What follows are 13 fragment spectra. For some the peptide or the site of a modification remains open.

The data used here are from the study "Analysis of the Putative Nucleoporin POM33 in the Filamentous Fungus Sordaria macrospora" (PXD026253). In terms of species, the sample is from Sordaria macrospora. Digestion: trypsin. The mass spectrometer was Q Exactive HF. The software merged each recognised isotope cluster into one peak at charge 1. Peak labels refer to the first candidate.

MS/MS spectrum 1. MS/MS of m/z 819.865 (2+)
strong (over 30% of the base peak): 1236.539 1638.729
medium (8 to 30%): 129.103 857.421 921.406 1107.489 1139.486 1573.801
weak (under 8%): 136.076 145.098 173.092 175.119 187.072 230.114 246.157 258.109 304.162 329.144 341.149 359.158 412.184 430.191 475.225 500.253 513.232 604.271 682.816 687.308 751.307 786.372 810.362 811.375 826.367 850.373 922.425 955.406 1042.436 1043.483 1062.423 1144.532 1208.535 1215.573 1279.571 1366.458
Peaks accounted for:
ion	m/z
y1 +R	175.119
y2 +A	246.157
y4 +ND	475.225
y5 +E	604.271
y6 +M(ox)	751.307
y7 +V	850.373
y8 +A	921.406
y9 +W	1107.489
y10 +T	1208.535
y11 +A	1279.571
b2 +TA	173.092
b3 +G	230.114
b4 +E	359.158
b5 +A	430.191
y6-CH4SO	687.308
y7-CH4SO	786.372
y10-CH4SO	1144.532
y11-CH4SO	1215.573
b4-H2O	341.149
b5-H2O	412.184
b6-H2O	513.232
a2	145.098
p-H2O^2	810.362
AGE internal	258.109
AGEA internal	329.144
Likeliest peptide: TAGEATWAVM(ox)ENDAR via the M+1 peak [almost certain]
Bond coverage: 12 of 14

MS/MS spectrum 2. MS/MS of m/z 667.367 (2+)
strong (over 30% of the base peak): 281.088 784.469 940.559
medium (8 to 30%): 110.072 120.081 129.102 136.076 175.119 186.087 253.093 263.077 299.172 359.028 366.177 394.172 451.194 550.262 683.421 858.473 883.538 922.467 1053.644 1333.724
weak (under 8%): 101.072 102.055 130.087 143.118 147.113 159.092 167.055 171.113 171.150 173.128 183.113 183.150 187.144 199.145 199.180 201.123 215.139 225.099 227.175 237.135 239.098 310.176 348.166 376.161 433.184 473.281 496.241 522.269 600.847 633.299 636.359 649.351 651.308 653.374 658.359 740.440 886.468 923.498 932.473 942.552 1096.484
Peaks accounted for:
ion	m/z
y1 +R	175.119
y4 +ANL	473.281
y6 +PL	683.421
y7 +T	784.469
y8 +V	883.538
y9 +G	940.559
y10 +I	1053.644
b2 +(fo)-DH	281.088
b3 +I	394.172
b4 +G	451.194
b5 +V	550.262
b6 +T	651.308
b2-H2O	263.077
b3-H2O	376.161
b4-H2O	433.184
b6-H2O	633.299
a2	253.093
a3	366.177
a5	522.269
p-H2O^2	658.359
p	1333.724
IG-CO internal	143.118
IG internal	171.113
VT-CO internal	173.128
VT-H2O internal	183.113
AN internal	186.087
VT internal	201.123
LAN internal	299.172
imm. H	110.072
Likeliest peptide: (fo)-DHIGVTPLANLR [more likely than not]

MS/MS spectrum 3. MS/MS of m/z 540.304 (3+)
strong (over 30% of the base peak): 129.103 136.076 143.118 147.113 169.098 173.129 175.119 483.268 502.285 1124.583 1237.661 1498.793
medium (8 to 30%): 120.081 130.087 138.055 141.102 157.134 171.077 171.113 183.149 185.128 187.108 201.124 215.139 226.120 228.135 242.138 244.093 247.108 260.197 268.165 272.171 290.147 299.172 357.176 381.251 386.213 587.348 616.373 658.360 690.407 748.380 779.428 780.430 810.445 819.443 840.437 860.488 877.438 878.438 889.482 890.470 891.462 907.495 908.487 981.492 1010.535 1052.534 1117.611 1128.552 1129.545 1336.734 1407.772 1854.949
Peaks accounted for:
ion	m/z
y1 +R	175.119
y3 +PN	386.213
y4 +P	483.268
y4^2	242.138
y7 +DNK	840.437
y9 +GL	1010.535
y10 +N	1124.583
y11 +I	1237.661
y12 +V	1336.734
y13 +A	1407.772
b4	381.251
a2	183.149
PAV internal	268.165
Likeliest peptide: IPAVINGLDNKPPNR via the M+1 peak [almost certain]
Bond coverage: 9 of 14

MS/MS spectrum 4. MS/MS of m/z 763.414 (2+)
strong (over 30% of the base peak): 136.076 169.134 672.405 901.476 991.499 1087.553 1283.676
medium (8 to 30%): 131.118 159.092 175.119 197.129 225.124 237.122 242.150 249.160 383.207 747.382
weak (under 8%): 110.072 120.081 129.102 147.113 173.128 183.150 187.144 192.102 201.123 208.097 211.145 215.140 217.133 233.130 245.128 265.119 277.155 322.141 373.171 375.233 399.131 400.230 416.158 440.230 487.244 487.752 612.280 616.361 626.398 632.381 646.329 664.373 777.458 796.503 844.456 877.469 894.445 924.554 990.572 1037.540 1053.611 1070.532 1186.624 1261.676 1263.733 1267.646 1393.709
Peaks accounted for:
ion	m/z
y1 +R	175.119
y3 +SI	375.233
y6 +PLS	672.405
y8 +GD	844.456
y9 +G	901.476
y10 +W	1087.553
y11 +V	1186.624
y12 +P	1283.676
b2 +LQ	242.150
y10-NH3	1070.532
b2-NH3	225.124
PV-CO internal	169.134
LS-CO internal	173.128
PL-CO internal	183.150
PV internal	197.129
LS internal	201.123
PL internal	211.145
PVW internal	383.207
WGGD internal	416.158
PVWG internal	440.230
PVWGGD internal	612.280
imm. W	159.092
Likeliest peptide: LQPVWGGDPLSSIR via the M+1 peak [almost certain]
Bond coverage: 8 of 13

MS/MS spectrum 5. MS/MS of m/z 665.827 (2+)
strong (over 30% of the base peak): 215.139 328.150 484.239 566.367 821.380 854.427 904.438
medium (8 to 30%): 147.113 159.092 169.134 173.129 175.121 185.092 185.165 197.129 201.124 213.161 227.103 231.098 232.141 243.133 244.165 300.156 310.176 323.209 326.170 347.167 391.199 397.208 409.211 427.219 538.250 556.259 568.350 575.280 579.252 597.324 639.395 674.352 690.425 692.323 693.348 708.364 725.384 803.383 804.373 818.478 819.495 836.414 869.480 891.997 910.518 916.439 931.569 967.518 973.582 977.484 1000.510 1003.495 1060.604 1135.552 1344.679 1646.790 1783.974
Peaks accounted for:
ion	m/z
y1 +R	175.121
y3 +GD	347.167
y5 +EV	575.280
y6 +V	674.352
y7 +E	803.383
y8 +T	904.438
y9 +V	1003.495
b3 +(fo)-GEL	328.150
b4 +V	427.219
b4-H2O	409.211
a3	300.156
Likeliest peptide: (fo)-GELVTEVEVGDR [more likely than not]

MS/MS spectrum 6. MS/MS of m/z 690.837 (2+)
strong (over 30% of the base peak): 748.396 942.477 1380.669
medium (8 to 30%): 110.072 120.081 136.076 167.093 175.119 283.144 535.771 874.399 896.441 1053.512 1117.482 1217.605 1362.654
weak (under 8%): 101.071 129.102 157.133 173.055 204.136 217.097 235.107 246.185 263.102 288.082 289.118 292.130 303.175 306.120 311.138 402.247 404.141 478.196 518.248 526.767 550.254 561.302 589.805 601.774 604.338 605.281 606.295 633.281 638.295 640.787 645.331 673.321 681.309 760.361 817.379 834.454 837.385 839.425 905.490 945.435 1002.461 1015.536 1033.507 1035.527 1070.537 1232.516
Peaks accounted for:
ion	m/z
y1 +R	175.119
y6	604.338
y8 +GS	748.396
y9 +H(cam)	942.477
y10 +Q	1070.537
y10^2	535.771
y11 +F	1217.605
b2 +YF	311.138
b4 +QH(cam)	633.281
y10-NH3	1053.512
y10-H2O^2	526.767
a2	283.144
a4	605.281
p	1380.669
imm. Q	101.071
imm. H	110.072
imm. F	120.081
imm. Y	136.076
Likeliest peptide: YFQH(cam)GSTASGLR [more likely than not]

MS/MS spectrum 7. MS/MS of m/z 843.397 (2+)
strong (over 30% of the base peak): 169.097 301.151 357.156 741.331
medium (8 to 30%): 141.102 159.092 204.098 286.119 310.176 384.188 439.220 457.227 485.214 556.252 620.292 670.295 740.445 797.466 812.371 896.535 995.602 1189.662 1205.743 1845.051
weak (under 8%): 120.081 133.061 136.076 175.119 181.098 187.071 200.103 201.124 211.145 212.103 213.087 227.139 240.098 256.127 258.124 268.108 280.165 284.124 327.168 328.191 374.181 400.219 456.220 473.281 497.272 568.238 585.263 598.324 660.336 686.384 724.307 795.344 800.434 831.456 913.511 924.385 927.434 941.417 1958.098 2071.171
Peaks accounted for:
ion	m/z
y1 +N	133.061
y2 +A	204.098
y3 +P	301.151
y4 +V	400.219
y6 +PT	598.324
b2 +(fo)-AW	286.119
b3 +A	357.156
b4 +Q	485.214
b5 +A	556.252
b6 +N	670.295
b7 +A	741.331
b8 +A	812.371
b9 +E	941.417
y2-NH3	187.071
y3-NH3	284.124
b2-H2O	268.108
b7-NH3	724.307
b8-NH3	795.344
b9-NH3	924.385
a2	258.124
PA-CO internal	141.102
PA internal	169.097
AQ internal	200.103
TV internal	201.124
imm. F	120.081
imm. W	159.092
Likeliest peptide: (fo)-AWAQANAAEFPTVPAN [highly likely]
Bond coverage: 13 of 15

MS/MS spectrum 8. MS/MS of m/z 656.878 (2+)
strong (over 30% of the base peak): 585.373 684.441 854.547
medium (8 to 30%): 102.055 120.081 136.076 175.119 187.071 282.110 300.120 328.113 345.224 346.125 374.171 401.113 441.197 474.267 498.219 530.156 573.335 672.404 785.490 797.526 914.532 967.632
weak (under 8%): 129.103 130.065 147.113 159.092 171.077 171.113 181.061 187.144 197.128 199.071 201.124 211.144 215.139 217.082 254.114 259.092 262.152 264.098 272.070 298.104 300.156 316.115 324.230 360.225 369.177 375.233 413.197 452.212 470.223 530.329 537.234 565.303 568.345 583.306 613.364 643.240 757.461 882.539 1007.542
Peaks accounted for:
ion	m/z
y1 +R	175.119
y2 +S	262.152
y3 +L	375.233
y5 +PL	585.373
y6 +V	684.441
y7 +L	797.526
y8 +G	854.547
y9 +L	967.632
b2 +ES	217.082
b3 +T(fo)	346.125
y5-NH3	568.345
b2-H2O	199.071
b3-H2O	328.113
b4-H2O	441.197
b5-H2O	498.219
a1	102.055
LG internal	171.113
VP internal	197.128
LS internal	201.124
PL internal	211.144
T(fo)LG internal	300.156
PLL internal	324.230
Likeliest peptide: EST(fo)LGLVPLLSR [highly likely]
Bond coverage: 9 of 11

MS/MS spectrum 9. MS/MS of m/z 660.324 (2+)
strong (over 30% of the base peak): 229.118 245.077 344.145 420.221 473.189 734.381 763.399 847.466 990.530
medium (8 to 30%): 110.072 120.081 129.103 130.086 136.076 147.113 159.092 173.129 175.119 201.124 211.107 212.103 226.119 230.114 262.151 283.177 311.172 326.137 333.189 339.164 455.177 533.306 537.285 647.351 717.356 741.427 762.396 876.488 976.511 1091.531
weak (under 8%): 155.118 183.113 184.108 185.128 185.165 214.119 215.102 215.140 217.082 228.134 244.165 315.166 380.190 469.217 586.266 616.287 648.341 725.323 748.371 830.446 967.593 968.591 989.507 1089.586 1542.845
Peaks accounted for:
ion	m/z
y1 +R	175.119
y2 +S	262.151
y3 +A	333.189
y4 +S	420.221
y5 +L	533.306
y6 +N	647.351
y7 +S	734.381
y8 +L	847.466
y9 +E	976.511
y10 +D	1091.531
b2 +(fo)-TV	229.118
b3 +D	344.145
b4 +E	473.189
b5 +L	586.266
y7-NH3	717.356
y8-NH3	830.446
b2-H2O	211.107
b3-H2O	326.137
b4-H2O	455.177
a2	201.124
VD internal	215.102
DE-CO internal	217.082
NL internal	228.134
DE internal	245.077
LSN internal	315.166
Likeliest peptide: (fo)-TVDELSNLSASR [more likely than not]; else T(fo)VDELSNLSASR [less likely]

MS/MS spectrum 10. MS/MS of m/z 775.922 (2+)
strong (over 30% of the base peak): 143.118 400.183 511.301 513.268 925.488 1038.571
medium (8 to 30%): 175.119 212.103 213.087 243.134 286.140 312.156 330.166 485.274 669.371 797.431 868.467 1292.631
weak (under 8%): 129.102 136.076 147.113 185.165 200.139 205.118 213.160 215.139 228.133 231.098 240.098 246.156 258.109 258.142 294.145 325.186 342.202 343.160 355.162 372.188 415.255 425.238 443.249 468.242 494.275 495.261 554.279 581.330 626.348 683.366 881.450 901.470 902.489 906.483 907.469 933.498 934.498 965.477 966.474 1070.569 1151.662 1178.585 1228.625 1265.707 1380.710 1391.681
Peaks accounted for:
ion	m/z
y1 +R	175.119
y2 +A	246.156
y5 +PPA	511.301
y7 +GT	669.371
y8 +Q	797.431
y9 +A	868.467
y10 +G	925.488
y11 +I	1038.571
y12 +L	1151.662
y13 +N	1265.707
y14 +D	1380.710
b2 +(cam)-ID	286.140
b3 +N	400.183
b4 +L	513.268
b5 +I	626.348
b6 +G	683.366
y5-NH3	494.275
y10-H2O	907.469
b4-H2O	495.261
a1	143.118
a2	258.142
a3	372.188
a4	485.274
NL-CO internal	200.139
NL internal	228.133
DNL internal	343.160
Likeliest peptide: (cam)-IDNLIGAQGTPPAAR [more likely than not]; else ID(cam)NLIGAQGTPPAAR [less likely]

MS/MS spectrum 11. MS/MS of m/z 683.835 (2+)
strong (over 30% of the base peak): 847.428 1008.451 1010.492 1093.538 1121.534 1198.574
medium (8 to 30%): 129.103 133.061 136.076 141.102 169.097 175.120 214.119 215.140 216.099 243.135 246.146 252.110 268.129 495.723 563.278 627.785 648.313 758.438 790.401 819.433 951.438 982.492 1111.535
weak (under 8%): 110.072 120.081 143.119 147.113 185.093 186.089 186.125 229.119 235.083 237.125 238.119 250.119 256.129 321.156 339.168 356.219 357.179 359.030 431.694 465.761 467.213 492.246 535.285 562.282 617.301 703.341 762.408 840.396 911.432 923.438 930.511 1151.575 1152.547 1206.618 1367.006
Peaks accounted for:
ion	m/z
y1 +R	175.120
y5	563.278
y8 +GGL	790.401
y9 +G	847.428
y10 +Y	1010.492
y11 +T	1111.535
y12 +S	1198.574
y13^2 +P	648.313
b2 +AP	169.097
b3 +S	256.129
b4 +T	357.179
y11-H2O	1093.538
b3-H2O	238.119
b4-H2O	339.168
a2	141.102
imm. Y	136.076
Likeliest peptide: APSTYGGGLS(fo)VSSR [less likely]; else APSTYGGGLSVS(fo)SR [less likely]; else APSTYGGGLSVSS(fo)R [less likely]

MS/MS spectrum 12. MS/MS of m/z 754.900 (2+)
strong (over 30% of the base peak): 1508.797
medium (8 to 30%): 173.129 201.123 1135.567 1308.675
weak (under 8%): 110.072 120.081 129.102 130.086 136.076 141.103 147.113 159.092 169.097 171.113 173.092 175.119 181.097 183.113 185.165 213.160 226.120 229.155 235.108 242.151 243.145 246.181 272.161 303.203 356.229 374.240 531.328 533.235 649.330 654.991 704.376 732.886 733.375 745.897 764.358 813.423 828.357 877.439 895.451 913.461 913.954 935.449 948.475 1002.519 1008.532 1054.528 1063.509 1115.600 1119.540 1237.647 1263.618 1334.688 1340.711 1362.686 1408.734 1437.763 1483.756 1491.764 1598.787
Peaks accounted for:
ion	m/z
y1 +K	147.113
y2 +V	246.181
y3 +G	303.203
y4 +A	374.240
y9	895.451
y10 +L	1008.532
y12 +TQ	1237.647
y13 +A	1308.675
y14^2 +V	704.376
b2 +TV	201.123
b3 +A	272.161
b11	1135.567
b13 +AG	1263.618
b14 +V	1362.686
y1-H2O	129.102
y1-NH3	130.086
y2-NH3	229.155
y4-H2O	356.229
y9-H2O	877.439
b2-H2O	183.113
a2	173.129
a14	1334.688
p-H2O^2	745.897
p	1508.797
Likeliest peptide: TVATQLGEALEAGVK, carrying a sodium ion in place of a proton (+21.982 Da) at an undetermined site [highly likely]

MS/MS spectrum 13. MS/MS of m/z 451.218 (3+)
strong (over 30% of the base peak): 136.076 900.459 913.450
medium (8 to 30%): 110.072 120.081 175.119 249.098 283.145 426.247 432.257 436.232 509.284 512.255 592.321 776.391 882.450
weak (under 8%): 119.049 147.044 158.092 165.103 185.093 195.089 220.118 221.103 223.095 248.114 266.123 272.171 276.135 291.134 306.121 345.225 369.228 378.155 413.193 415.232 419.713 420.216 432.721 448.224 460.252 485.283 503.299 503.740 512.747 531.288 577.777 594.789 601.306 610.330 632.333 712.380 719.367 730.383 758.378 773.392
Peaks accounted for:
ion	m/z
y1 +R	175.119
y3 +GL	345.225
y4 +S	432.257
y5 +A	503.299
y6 +T(fo)	632.333
y7 +S	719.367
y8 +G	776.391
y9 +H	913.450
y11^2 +FQ	594.789
y1-NH3	158.092
y4-NH3	415.232
y5-H2O	485.283
y8-H2O	758.378
y9-H2O^2	448.224
y10-H2O^2	512.255
y10-NH3^2	512.747
a2	283.145
HG internal	195.089
QH internal	266.123
FQ internal	276.135
FQH internal	413.193
imm. H	110.072
imm. F	120.081
imm. Y	136.076
Likeliest peptide: YFQHGST(fo)ASGLR [about even]; else YFQHGSTAS(fo)GLR [less likely]; else YFQHGS(fo)TASGLR [less likely]